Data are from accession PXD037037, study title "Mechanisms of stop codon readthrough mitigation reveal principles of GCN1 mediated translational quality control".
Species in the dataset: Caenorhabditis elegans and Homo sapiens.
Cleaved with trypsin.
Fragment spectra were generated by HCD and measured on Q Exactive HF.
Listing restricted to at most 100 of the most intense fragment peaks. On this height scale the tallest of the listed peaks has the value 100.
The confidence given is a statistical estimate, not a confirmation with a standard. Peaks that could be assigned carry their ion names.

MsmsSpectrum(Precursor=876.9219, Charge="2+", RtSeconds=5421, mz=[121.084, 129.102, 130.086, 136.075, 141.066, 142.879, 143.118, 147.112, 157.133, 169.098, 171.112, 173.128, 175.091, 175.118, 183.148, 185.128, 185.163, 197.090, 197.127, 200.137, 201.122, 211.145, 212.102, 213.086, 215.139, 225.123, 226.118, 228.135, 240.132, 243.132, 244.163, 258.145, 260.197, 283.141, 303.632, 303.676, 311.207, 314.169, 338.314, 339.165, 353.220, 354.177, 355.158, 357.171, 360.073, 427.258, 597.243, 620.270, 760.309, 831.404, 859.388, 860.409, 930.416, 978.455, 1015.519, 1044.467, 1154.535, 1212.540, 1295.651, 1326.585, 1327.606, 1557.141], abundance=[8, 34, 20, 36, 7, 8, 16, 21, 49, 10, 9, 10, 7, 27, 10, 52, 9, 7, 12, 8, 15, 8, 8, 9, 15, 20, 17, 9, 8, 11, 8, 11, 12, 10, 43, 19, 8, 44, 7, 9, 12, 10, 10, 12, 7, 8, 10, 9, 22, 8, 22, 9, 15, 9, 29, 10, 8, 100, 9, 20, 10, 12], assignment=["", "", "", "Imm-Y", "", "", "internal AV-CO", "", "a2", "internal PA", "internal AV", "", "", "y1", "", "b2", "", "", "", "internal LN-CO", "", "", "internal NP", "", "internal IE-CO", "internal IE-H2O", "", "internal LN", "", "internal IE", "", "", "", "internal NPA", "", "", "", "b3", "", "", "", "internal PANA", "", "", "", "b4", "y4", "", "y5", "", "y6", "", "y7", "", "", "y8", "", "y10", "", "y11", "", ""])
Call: AIELNPANAVYFC[Carbamidomethyl]N[Deamidated]R (confidence 0.98)
Calculated mass: 1751.8301 Da
Mass error: -0.5 ppm
Share of listed intensity explained: 54%
Bonds covered: 10 of 14
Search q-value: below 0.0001
Taxon: Homo sapiens
Measured neutral mass: 1751.829 Da
Residues whose order the peaks leave open: A1-I2, P6-A7, F12-N14